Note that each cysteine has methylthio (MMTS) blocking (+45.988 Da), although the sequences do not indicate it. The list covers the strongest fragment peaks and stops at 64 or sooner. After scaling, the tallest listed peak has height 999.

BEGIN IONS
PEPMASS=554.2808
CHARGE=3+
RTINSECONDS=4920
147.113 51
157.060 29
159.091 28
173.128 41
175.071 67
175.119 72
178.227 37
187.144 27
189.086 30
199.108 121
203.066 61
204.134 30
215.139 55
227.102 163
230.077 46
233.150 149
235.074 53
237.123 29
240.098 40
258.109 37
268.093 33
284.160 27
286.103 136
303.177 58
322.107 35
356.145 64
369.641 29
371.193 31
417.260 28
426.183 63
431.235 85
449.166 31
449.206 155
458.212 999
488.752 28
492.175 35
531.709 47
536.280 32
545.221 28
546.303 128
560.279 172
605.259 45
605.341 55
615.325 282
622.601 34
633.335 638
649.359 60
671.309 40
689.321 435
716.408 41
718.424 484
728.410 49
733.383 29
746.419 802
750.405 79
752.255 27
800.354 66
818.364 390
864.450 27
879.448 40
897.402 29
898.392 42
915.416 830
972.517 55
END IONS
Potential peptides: {"RFLESLPEEEQQR": "99%"}
Modified residues: none
Precursor mass error: -0.6 ppm
Backbone bonds with an ion: 10 of 12
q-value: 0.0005
Peptide ends: one end was not made by the enzyme
Peaks accounted for: 175.119 is y1, 199.108 is internal PE-CO, 227.102 is internal PE, 240.098 is internal EQ-H2O, 258.109 is internal EQ, 303.177 is y2, 356.145 is internal PEE, 417.260 is b3, 431.235 is y3, 449.206 is y7-H2O²⁺, 458.212 is y7²⁺, 546.303 is b4, 560.279 is y4, 605.341 is a5, 615.325 is b5-H2O, 633.335 is b5, 671.309 is y5-H2O, 689.321 is y5, 718.424 is a6, 728.410 is b6-H2O, 746.419 is b6, 800.354 is y6-H2O, 818.364 is y6, 897.402 is y7-H2O, 898.392 is y7-NH3, 915.416 is y7, 972.517 is b8

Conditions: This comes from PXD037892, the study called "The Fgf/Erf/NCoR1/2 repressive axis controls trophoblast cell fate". Species of origin: Mus musculus. Sample conditions: strain: TSGFP trophoblast stem cell line; material: trophoblast stem cells; genotype: Tbl1x-3xFlag overexpression; treatment: PD0325901; dose: 3 µM; extract: anti-FLAG co-immunoprecipitation of nuclear extract, on-bead digest; method: Orbitrap Fusion Lumos. Digestion: trypsin. Peptide fragmentation: HCD.